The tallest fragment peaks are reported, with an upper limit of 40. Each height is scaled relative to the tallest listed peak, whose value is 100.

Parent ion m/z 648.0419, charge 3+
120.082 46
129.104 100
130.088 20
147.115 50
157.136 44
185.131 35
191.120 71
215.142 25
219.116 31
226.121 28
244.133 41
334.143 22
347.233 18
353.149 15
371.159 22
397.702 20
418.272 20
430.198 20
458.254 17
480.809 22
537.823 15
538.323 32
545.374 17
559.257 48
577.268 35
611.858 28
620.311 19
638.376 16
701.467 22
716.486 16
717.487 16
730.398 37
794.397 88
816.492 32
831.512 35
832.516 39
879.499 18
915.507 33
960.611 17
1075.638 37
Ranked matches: {"LADTQKIENLDGVVTVVK": 0.90}
Molecular formula: C85H148N22O29
Mass error: +13.2 ppm
Bond coverage: 5 of 17
Residues the ladder does not order: L1-A2, D3-L10, G12-V13, V14-V17
Ion assignments:
120.082 46 none
129.104 100 y1-H2O
130.088 20 y1-NH3
147.115 50 y1
157.136 44 a2
185.131 35 b2
191.120 71 none
215.142 25 y4-NH3(2+)
219.116 31 none
226.121 28 none
244.133 41 none
334.143 22 none
347.233 18 none
353.149 15 none
371.159 22 none
397.702 20 none
418.272 20 none
430.198 20 none
458.254 17 none
480.809 22 none
537.823 15 none
538.323 32 none
545.374 17 y5
559.257 48 none
577.268 35 none
611.858 28 none
620.311 19 none
638.376 16 none
701.467 22 y7
716.486 16 none
717.487 16 none
730.398 37 none
794.397 88 none
816.492 32 y8
831.512 35 none
832.516 39 none
879.499 18 y16(2+)
915.507 33 none
960.611 17 none
1075.638 37 none

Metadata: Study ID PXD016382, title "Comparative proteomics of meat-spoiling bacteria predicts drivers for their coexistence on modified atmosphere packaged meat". Recorded for this sample: material: bacterial cells; medium: meat simulation medium; time: exponential growth phase. The digestion used trypsin. These are HCD spectra acquired on Q Exactive HF-X.